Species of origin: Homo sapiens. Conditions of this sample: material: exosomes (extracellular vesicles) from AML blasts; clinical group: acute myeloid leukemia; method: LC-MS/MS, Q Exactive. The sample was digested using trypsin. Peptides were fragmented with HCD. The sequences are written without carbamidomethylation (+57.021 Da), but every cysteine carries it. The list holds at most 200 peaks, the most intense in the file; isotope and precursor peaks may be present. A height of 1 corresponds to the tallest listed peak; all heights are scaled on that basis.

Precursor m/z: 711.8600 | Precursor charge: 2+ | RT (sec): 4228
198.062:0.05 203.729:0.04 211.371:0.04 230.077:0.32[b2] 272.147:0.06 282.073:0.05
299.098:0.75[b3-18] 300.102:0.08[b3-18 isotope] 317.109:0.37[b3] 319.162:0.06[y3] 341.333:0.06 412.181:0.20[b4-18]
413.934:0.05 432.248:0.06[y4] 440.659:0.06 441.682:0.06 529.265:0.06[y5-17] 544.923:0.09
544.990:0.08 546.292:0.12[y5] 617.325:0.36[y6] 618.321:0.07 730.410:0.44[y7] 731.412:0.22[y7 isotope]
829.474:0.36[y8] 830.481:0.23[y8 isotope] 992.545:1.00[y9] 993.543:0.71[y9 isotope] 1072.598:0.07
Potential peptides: {"DNSIYVLANLGDK selected as M+1": 0.90}
Modified residues: none | Elemental formula: C62H100N16O22 | Calculated mass: 1420.7198 Da | Cleavages seen: 9 of 12 | Source protein: Pantetheine hydrolase VNN2 (VNN2, O95498) | Taxon: Homo sapiens | Observed mass: 1421.705 Da (M+1 peak) | Order not shown by the fragments: D1-N2, G11-K13